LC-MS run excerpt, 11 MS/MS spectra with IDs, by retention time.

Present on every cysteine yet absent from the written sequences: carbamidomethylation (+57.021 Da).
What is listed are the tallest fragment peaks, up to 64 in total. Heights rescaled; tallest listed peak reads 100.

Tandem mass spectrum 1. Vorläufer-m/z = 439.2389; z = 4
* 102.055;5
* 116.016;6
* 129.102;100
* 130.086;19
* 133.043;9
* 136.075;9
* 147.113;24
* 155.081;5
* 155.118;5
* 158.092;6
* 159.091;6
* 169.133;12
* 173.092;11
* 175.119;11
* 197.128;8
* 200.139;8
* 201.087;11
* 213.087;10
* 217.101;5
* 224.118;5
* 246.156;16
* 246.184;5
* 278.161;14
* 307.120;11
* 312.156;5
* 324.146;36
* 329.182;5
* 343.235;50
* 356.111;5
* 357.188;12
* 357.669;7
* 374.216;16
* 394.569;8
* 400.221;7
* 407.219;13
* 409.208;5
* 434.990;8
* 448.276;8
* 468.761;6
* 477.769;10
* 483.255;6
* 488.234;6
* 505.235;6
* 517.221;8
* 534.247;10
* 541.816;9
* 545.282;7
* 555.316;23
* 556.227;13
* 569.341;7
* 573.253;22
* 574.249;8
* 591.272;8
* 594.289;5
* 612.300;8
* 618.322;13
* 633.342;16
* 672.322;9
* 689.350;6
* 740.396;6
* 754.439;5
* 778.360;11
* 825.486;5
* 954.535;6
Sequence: KAEEDVKEAAKPDPVK
Confidence in the match: very high
Lower-ranked matches: n/a
Precursor mass error: +0.4 ppm
Species: Toxoplasma gondii
Precursor neutral mass: 1752.926 Da
Peak assignments: y1-18 (129.102) | y3 (343.235) | y1 (147.113) | y5 (555.316) | b5 (573.253) | y1-17 (130.086) | y5(2+) (278.161) | b5-17 (556.227) | y15(4+) (407.219) | y9(2+) (477.769) | y10(2+) (541.816) | b6 (672.322) | y11(3+) (394.569) | b2 (200.139) | int. KEAA (400.221) | y9-18(2+) (468.761) | y9 (954.535) | b3-17 (312.156) | int. PDPV (409.208) | y2 (246.184) | imm(E) (102.055) | y8 (825.486) | b3 (329.182)

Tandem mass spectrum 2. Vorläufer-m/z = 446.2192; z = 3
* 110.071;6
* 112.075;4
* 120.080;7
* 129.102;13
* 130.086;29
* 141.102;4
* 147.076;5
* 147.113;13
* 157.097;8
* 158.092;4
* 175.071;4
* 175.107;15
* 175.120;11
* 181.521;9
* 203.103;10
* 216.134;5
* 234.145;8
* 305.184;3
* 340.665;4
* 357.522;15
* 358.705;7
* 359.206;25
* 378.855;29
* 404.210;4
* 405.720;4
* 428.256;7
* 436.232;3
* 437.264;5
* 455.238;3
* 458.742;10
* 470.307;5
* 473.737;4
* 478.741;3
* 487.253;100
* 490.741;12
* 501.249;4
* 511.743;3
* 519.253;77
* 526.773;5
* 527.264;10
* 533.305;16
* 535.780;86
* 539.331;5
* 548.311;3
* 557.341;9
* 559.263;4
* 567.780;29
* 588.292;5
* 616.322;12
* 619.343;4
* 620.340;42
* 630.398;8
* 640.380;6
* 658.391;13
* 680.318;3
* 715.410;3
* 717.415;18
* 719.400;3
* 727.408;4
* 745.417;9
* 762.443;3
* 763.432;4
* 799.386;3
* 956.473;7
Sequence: TTPGGSRPM[Oxidation]GGFR
Confidence in the match: very high
Lower-ranked matches: n/a
Precursor mass error: +0.3 ppm
Species: Toxoplasma gondii
Precursor neutral mass: 1335.636 Da
Peak assignments: y10-64(2+) (487.253) | y11-64(2+) (535.780) | y10(2+) (519.253) | y11(2+) (567.780) | y11(3+) (378.855) | a2 (175.107) | y6-64 (616.322) | y9(2+) (490.741) | y1 (175.120) | b2 (203.103) | y9-64(2+) (458.742) | imm(F) (120.080) | y11-17(2+) (559.263) | y1-17 (158.092) | y6(2+) (340.665) | y6 (680.318) | int. PGGSR (455.238) | y4 (436.232)

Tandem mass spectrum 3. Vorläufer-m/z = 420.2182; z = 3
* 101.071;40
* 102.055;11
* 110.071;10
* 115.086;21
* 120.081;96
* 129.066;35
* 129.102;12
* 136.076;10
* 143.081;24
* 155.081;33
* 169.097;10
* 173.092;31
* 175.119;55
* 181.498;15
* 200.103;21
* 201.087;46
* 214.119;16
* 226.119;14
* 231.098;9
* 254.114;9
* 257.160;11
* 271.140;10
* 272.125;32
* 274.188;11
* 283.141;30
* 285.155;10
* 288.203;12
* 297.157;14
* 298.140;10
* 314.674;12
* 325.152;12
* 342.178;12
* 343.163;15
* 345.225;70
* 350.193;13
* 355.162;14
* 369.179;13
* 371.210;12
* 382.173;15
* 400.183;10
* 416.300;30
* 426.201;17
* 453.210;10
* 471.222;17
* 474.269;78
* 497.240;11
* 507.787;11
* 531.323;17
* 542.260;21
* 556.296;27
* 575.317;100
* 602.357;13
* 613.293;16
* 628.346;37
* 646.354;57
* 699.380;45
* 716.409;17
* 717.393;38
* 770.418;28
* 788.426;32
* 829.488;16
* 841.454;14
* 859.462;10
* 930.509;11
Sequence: GAAEAAAAATEAVR
Confidence in the match: very high
Lower-ranked matches: n/a
Precursor mass error: +1.1 ppm
Species: Toxoplasma gondii
Precursor neutral mass: 1257.633 Da
Peak assignments: y5 (575.317) | y4 (474.269) | y3 (345.225) | y6 (646.354) | y1 (175.119) | int. AE (201.087) | y7-18 (699.380) | a2 (101.071) | y7 (717.393) | y6-18 (628.346) | b2 (129.066) | int. AT-18 (155.081) | int. AAE (272.125) | y8 (788.426) | int. AT (173.092) | y8-18 (770.418) | int. AA (143.081) | b7 (542.260) | int. AA-28 (115.086) | b3 (200.103) | b6 (471.222) | int. AAA (214.119) | b8 (613.293) | b5-18 (382.173) | int. AAEA (343.163) | y9-18 (841.454) | y7-18(2+) (350.193) | y6-18(2+) (314.674) | y2-17 (257.160) | imm(E) (102.055) | y10 (930.509) | y2 (274.188) | b6-18 (453.210) | b5 (400.183) | y9 (859.462) | int. AAAA (285.155) | int. AAE-18 (254.114) | int. TE (231.098)

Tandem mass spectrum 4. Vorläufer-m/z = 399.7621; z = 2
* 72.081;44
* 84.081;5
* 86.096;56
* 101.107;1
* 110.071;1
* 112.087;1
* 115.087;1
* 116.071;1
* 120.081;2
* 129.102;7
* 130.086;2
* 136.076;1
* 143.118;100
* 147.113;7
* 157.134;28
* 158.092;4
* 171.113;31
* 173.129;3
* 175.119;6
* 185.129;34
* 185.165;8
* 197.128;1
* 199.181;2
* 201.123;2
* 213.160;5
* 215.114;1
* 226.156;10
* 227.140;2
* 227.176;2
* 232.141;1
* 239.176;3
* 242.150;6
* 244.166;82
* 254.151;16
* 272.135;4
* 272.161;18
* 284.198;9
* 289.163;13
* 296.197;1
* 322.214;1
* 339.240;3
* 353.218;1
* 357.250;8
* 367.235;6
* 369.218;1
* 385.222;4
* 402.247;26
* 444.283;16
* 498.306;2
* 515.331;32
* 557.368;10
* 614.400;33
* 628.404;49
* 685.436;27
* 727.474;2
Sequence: IAVLLGGR
Confidence in the match: very high
Lower-ranked matches: n/a
Precursor mass error: -3.3 ppm
Species: Toxoplasma gondii
Precursor neutral mass: 797.510 Da
Peak assignments: int. AV-28 (143.118) | imm(L/I) (86.096) | imm(V) (72.081) | b2 (185.129) | y6 (614.400) | y5 (515.331) | int. AV (171.113) | a2 (157.134) | y7 (685.436) | y4 (402.247) | y3 (289.163) | b3 (284.198) | int. VL-28 (185.165) | y1 (175.119) | int. VL (213.160) | y4-17 (385.222) | y3-17 (272.135) | y1-17 (158.092) | y5-17 (498.306) | int. LL-28 (199.181) | int. LL (227.176) | y2-17 (215.114) | imm(R-17) (112.087) | y2 (232.141)

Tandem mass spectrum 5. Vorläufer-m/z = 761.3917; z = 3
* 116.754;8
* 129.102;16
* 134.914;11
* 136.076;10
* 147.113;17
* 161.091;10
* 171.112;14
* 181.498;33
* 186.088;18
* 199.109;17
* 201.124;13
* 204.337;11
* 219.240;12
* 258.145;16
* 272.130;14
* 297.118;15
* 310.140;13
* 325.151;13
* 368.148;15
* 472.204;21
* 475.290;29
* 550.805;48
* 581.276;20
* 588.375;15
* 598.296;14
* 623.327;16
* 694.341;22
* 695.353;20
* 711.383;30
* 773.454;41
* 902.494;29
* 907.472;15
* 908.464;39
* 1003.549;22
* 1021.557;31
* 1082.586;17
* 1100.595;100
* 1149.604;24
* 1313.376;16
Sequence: ANAGAGGVLPSSAEPTEGQLTVQK
Confidence in the match: high
Lower-ranked matches: n/a
Precursor mass error: -0.8 ppm
Species: Toxoplasma gondii
Precursor neutral mass: 2281.153 Da
Peak assignments: y10 (1100.595) | y10(2+) (550.805) | y7 (773.454) | b9 (711.383) | y4 (475.290) | y8 (902.494) | y9 (1003.549) | b9-17 (694.341) | int. PSSAE (472.204) | b8-17 (581.276) | b2 (186.088) | y10-18 (1082.586) | int. PT (199.109) | y1 (147.113) | y1-18 (129.102) | y2-17 (258.145) | b4-17 (297.118) | y5 (588.375) | int. PT-28 (171.112) | b8 (598.296) | int. TV (201.124)

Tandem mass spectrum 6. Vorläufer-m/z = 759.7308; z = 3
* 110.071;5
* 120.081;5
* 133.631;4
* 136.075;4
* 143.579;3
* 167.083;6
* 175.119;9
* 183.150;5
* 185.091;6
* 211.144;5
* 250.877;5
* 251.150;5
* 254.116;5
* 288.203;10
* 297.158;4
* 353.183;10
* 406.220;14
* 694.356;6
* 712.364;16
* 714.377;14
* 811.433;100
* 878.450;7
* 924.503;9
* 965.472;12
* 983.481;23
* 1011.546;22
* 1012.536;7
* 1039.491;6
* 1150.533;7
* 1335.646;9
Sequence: HLLSSSSPSSPSVSLPPAEEIR
Confidence in the match: high
Lower-ranked matches: n/a
Precursor mass error: +2.5 ppm
Species: Toxoplasma gondii
Precursor neutral mass: 2276.171 Da
Peak assignments: y7 (811.433) | b10 (983.481) | y9 (1011.546) | b7 (712.364) | y7(2+) (406.220) | y6 (714.377) | b10-18 (965.472) | y2 (288.203) | y1 (175.119) | b14-18 (1335.646) | y8 (924.503) | int. SP (185.091) | b7-18 (694.356) | int. SP-18 (167.083) | b2 (251.150) | int. LP-28 (183.150) | int. LP (211.144) | imm(H) (110.071)

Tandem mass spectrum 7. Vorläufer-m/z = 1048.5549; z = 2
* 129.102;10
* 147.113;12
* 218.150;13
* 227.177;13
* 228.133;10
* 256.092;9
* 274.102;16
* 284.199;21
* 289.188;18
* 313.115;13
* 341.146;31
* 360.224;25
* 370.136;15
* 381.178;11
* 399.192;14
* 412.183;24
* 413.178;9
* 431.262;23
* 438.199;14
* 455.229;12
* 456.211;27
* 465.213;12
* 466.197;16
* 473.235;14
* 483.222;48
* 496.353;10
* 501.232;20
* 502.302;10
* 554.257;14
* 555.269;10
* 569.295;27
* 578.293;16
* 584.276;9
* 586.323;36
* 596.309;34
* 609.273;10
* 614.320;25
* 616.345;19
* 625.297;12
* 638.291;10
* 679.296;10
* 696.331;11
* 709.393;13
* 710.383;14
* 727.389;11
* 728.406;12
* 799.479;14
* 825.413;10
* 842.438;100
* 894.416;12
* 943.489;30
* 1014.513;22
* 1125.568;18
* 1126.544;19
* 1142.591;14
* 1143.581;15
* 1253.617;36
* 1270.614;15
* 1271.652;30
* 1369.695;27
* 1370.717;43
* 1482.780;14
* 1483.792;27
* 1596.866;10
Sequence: GGSEGLLLVQQATPENAAAAAK
Confidence in the match: very high
Lower-ranked matches: n/a
Precursor mass error: +2.1 ppm
Species: Toxoplasma gondii
Precursor neutral mass: 2095.095 Da
Peak assignments: y9 (842.438) | b6-18 (483.222) | y13-17 (1253.617) | a7 (586.323) | b7-18 (596.309) | int. PEN (341.146) | y10 (943.489) | y14 (1369.695) | y4 (360.224) | b7 (614.320) | int. PENA (412.183) | y5 (431.262) | y11 (1014.513) | int. GLL (284.199) | b6 (501.232) | y7 (616.345) | y3 (289.188) | y12-17 (1125.568) | int. GSE (274.102) | y13 (1270.614) | b5-18 (370.136) | y15 (1482.780) | y12 (1142.591) | int. PENAAA (554.257) | a6 (473.235) | b4-18 (313.115) | int. LL (227.177) | b8-18 (709.393) | y2 (218.150) | y1 (147.113) | b8 (727.389) | y6 (502.302) | y1-18 (129.102) | int. VQ (228.133) | y9-17 (825.413) | int. GSE-18 (256.092)

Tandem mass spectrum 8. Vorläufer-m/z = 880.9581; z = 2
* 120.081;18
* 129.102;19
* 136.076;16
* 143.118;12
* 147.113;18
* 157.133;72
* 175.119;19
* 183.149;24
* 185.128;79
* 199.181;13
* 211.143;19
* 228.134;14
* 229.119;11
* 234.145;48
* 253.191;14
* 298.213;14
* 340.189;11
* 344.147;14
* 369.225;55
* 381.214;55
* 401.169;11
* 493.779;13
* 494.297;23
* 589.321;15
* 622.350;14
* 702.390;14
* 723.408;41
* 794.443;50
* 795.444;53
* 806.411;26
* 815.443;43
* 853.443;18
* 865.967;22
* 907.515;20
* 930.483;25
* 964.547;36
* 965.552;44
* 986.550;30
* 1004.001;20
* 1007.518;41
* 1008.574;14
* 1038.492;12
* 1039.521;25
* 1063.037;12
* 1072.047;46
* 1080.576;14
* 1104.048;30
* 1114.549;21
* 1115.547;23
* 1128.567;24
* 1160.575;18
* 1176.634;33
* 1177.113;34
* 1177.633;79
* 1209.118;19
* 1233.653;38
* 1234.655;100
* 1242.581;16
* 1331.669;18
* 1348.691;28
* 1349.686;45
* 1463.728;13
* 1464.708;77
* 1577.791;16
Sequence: ALLDDGPDGLATQIFSK
Confidence in the match: very high
Lower-ranked matches: n/a
Precursor mass error: +1.4 ppm
Species: Toxoplasma gondii
Precursor neutral mass: 1759.902 Da
Peak assignments: b2 (185.128) | a2 (157.133) | y3 (381.214) | y7 (794.443) | y2 (234.145) | y13 M+1 (1349.686) | y9 M+1 (965.552) | y6 (723.408) | y12 (1233.653) | y9 (964.547) | y11 (1176.634) | y13 (1348.691) | y4 (494.297) | y8 (907.515) | y1-18 (129.102) | imm(F) (120.081) | y1 (147.113) | y13-17 (1331.669) | int. LDD (344.147) | y5 (622.350) | b3 (298.213) | y14 (1463.728) | b11 (1038.492) | int. LDDG (401.169)

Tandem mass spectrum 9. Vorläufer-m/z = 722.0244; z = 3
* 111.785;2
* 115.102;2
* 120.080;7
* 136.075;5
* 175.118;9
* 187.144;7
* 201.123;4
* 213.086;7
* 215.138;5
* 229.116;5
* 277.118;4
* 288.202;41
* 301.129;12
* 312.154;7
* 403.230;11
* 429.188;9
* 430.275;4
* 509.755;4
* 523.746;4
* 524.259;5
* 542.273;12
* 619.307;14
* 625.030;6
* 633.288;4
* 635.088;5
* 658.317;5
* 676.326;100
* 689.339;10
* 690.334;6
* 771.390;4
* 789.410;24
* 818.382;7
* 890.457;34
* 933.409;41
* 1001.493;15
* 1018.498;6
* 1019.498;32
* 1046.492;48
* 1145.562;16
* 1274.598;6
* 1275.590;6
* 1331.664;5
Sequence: YHQLFEDLVETLGTDDLR
Confidence in the match: very high
Lower-ranked matches: n/a
Precursor mass error: +1.4 ppm
Species: Toxoplasma gondii
Precursor neutral mass: 2163.051 Da
Peak assignments: y6 (676.326) | b8 (1046.492) | y2 (288.202) | b7 (933.409) | y8 (890.457) | y9 (1019.498) | y7 (789.410) | b9 (1145.562) | y9-18 (1001.493) | y5 (619.307) | b2 (301.129) | b4 (542.273) | y3 (403.230) | b5 (689.339) | y1 (175.118) | b3 (429.188) | b6 (818.382) | int. TL-28 (187.144) | imm(F) (120.080) | a8 (1018.498) | b10 M+1 (1275.590) | b10 (1274.598) | y6-18 (658.317) | b4-18 (524.259) | int. TL (215.138) | imm(Y) (136.075) | int. DL (229.116) | b8(2+) (523.746) | int. DL-28 (201.123) | int. FE (277.118)

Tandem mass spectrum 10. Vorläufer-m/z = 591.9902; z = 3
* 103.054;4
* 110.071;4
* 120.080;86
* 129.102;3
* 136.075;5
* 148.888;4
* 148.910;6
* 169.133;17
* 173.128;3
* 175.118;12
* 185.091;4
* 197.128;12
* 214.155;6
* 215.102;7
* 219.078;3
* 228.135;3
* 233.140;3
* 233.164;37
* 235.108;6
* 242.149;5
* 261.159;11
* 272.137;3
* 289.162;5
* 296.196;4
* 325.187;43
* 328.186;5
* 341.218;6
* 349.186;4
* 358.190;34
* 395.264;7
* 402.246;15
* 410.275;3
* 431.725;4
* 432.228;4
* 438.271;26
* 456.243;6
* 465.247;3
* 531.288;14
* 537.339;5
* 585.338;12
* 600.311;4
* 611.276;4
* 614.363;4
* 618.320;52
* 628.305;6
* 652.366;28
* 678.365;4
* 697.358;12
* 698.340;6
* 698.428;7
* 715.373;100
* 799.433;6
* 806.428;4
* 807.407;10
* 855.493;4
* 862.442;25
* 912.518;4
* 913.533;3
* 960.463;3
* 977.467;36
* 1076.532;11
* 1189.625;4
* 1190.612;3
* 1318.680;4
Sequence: FLPVQLVDFPSELNR
Confidence in the match: very high
Lower-ranked matches: n/a
Precursor mass error: +1.5 ppm
Species: Toxoplasma gondii
Precursor neutral mass: 1772.949 Da
Peak assignments: y6 (715.373) | imm(F) (120.080) | y5 (618.320) | int. PVQ (325.187) | a2 (233.164) | y8 (977.467) | y6(2+) (358.190) | int. PVQLVD (652.366) | int. LPVQ (438.271) | y7 (862.442) | int. PV-28 (169.133) | y3 (402.246) | y4 (531.288) | int. PV (197.128) | y6-18 (697.358) | y1 (175.118) | b5 (585.338) | b2 (261.159) | y9 (1076.532) | int. VD (215.102) | b6 (698.428) | int. QLVD (456.243) | int. QL-28 (214.155) | int. VQL (341.218) | y6-17 (698.340) | int. QL (242.149) | int. PVQLV (537.339) | y2 (289.162) | int. LVD (328.186) | y10 (1189.625) | y5-18 (600.311) | y6-18(2+) (349.186) | y7(2+) M+1 (432.228) | y7(2+) (431.725) | int. PS (185.091) | b8 (912.518) | int. VQ (228.135) | y2-17 (272.137)

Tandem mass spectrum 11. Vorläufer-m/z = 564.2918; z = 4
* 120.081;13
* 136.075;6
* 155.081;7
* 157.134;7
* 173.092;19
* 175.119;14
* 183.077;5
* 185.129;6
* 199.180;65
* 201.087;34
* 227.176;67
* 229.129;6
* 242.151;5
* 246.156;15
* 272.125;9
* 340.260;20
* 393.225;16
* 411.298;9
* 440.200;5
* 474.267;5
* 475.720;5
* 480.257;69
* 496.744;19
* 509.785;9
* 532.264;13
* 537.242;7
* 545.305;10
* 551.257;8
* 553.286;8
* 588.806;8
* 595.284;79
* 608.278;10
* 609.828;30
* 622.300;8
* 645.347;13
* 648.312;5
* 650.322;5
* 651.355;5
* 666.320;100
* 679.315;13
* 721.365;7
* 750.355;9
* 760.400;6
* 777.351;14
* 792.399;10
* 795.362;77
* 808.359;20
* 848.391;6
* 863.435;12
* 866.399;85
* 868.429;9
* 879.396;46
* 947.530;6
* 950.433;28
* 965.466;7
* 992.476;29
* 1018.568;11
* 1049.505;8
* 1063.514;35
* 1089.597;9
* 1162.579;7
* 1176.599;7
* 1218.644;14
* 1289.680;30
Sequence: LLLAGEAAHAAAEAVAEADSFAR
Confidence in the match: very high
Lower-ranked matches: n/a
Precursor mass error: -0.4 ppm
Species: Toxoplasma gondii
Precursor neutral mass: 2253.138 Da
Peak assignments: y6 (666.320) | y8 (866.399) | y5 (595.284) | y7 (795.362) | y4 (480.257) | b2 (227.176) | a2 (199.180) | int. EA (201.087) | b14 (1289.680) | b13(2+) (609.828) | b3 (340.260) | int. EA-28 (173.092) | y3 (393.225) | y2 (246.156) | y1 (175.119) | y7-18 (777.351) | b13 (1218.644) | b14(2+) (645.347) | imm(F) (120.081) | b11 (1018.568) | b12(2+) (545.305) | int. EAA (272.125) | b12 (1089.597) | b11(2+) (509.785) | b4 (411.298) | y9 (965.466) | int. LA-28 (157.134) | int. LA (185.129) | y8-18 (848.391) | b10 (947.530) | y2-17 (229.129) | y6-18 (648.312) | int. LAG (242.151) | int. EA-18 (183.077) | b10(2+) (474.267)

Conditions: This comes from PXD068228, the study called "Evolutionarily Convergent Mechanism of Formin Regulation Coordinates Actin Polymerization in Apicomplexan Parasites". The sample under study is from Toxoplasma gondii ME49. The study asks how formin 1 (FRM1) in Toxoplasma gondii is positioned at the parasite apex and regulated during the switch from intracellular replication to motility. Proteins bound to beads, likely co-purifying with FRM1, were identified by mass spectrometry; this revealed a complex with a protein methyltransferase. Protease used: trypsin. For these measurements the instrument was Orbitrap Eclipse.